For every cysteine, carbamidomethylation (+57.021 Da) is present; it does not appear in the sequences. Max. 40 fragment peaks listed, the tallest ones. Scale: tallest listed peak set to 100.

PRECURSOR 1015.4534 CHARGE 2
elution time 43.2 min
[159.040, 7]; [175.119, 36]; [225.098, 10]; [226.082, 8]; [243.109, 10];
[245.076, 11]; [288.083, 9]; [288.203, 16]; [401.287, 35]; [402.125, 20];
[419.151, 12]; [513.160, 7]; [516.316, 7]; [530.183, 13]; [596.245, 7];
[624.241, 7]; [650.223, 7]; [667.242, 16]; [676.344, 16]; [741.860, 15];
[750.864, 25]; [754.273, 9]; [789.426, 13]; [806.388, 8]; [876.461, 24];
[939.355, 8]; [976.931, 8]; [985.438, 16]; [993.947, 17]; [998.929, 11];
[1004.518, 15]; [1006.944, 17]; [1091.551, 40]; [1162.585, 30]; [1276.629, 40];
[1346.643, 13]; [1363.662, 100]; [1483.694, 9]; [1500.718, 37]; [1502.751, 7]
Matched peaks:
1363.66  y12
1276.63  y11
1091.55  y9
1500.72  y13
175.12  y1
401.29  y3
1162.59  y10
750.86  y13++
876.46  y7
402.13  b3
1006.94  p-NH3++
676.34  y5
667.24  b5
288.20  y2
1004.52  y8
741.86  y13-H2O++
1346.64  y12-NH3
789.43  y6
530.18  b4
225.10  int HS
243.11  int NQ
754.27  b6
1483.69  y13-NH3
288.08  b2
939.36  b8
806.39  y14-NH3++
159.04  b1
516.32  y4
513.16  b4-NH3
Assignment: (carb)-DENQHSNASQSLCDIIR
Estimated confidence: 99%
Runners-up: none in contention
Mods: carbamylation on the N-terminus | Mass error: +0.2 ppm | Intensity explained: 84% | Backbone bonds with an ion: 16 of 16 | Species: Homo sapiens | Neutral mass: 2028.892 Da | Order taken from the database: none

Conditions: The biological material was derived from Homo sapiens. Proteolytic enzyme: trypsin. Dissociation method: HCD.